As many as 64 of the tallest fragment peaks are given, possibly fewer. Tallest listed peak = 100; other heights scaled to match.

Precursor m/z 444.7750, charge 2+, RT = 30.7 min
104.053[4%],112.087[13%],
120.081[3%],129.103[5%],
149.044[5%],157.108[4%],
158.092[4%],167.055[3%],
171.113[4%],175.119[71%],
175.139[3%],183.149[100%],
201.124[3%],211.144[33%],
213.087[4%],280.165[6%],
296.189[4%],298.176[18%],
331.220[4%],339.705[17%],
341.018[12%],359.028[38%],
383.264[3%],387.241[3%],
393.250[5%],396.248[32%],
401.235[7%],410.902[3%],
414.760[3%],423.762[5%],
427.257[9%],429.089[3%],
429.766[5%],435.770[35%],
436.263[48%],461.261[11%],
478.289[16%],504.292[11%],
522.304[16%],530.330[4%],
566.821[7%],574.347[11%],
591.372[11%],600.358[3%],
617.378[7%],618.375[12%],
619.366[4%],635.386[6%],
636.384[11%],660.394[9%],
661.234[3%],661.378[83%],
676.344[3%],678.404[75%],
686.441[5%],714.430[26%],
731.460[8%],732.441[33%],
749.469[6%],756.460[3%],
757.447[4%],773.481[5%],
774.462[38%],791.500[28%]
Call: unidentified
Precursor neutral mass: 887.535 Da

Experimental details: Sample from Akkermansia muciniphila ATCC BAA-835. The digesting enzyme was trypsin. The fragmentation method was HCD, and the measurements were made on Orbitrap Exploris 480.